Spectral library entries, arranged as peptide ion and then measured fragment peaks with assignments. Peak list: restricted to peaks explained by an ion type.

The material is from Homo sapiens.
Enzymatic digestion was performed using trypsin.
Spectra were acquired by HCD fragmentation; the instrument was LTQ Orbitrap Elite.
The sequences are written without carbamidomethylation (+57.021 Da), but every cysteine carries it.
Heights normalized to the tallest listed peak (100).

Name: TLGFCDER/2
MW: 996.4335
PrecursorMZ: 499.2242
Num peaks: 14
120.081 11 imm. F
133.043 9 imm. C(cam)
175.119 11 y1
187.144 100 a2
215.139 15 b2
272.162 3 b3
304.162 22 y2
419.191 3 y3
562.192 4 y4-NH3
579.217 12 y4
726.286 8 y5
766.288 3 y6-NH3
783.308 94 y6
896.395 4 y7
Confidence: confident

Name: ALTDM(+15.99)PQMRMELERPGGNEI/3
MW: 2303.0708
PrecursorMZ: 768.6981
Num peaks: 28
132.102 4 y1
157.133 100 a2
185.128 44 b2
189.087 4 internal TD-CO
215.139 3 internal LT
217.083 11 internal TD
286.175 8 b3
330.165 4 internal LTD
383.191 6 b4-H2O
401.201 8 b4
586.283 12 y6
742.376 8 y7
766.370 4 y13^2+
821.880 5 y14-NH3^2+
822.384 6 y14-NH3^2+ isotope
830.392 5 y14^2+
870.411 4 y15-NH3^2+
871.419 8 y8
878.926 40 y15^2+
879.425 47 y15^2+ isotope
920.445 46 y16-CH4SO^2+
952.443 30 y16^2+
977.960 25 y17-CH4SO^2+
984.501 8 y9
1009.962 19 y17^2+
1051.975 5 y18-NH3^2+
1060.488 34 b9
1113.557 3 y10
Confidence: fairly confident
Alternatives: ALTDMPQMRM(+15.99)ELERPGGNEI | doubtful

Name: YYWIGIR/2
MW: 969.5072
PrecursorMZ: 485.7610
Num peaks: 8
136.075 100 imm. Y
159.091 19 imm. W
175.118 14 y1
299.137 28 a2
345.224 14 y3
458.308 21 y4
644.385 70 y5
807.445 16 y6
Confidence: confident

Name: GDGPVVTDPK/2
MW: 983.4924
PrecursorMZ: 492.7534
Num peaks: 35
127.086 9 internal GP-CO
129.102 7 y1-H2O
130.086 2 y1-NH3
145.060 4 a2
147.113 10 y1
155.081 10 internal GP
169.133 7 internal PV-CO
173.055 8 b2
197.129 5 internal PV
199.144 1 internal VV
226.155 14 y2-H2O
230.077 3 b3
244.165 100 y2
254.150 6 internal GPV
296.196 2 internal PVV
309.120 5 b4-H2O
316.151 1 internal VTD
327.133 1 b4
341.180 2 y3-H2O
353.220 2 internal GPVV
359.193 4 y3
369.176 1 internal DGPV
378.217 2 y7^2+
398.202 2 a5
408.187 7 b5-H2O
426.200 3 b5
460.240 13 y4
507.254 3 b6-H2O
512.271 9 internal PVVTD
541.298 1 y5-H2O
559.308 27 y5
658.377 16 y6
723.332 2 b8-H2O
755.426 5 y7
812.454 4 y8
Confidence: confident

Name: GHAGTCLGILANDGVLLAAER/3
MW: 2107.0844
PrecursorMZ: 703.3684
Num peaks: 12
173.055 23 internal DG
175.119 22 y1
446.234 47 y4
559.320 52 y5
672.402 96 y6
754.332 93 b8
828.490 70 y8
839.418 30 a9
867.414 100 b9
1057.564 41 y10
1128.594 52 y11
1337.622 20 b14
Confidence: confident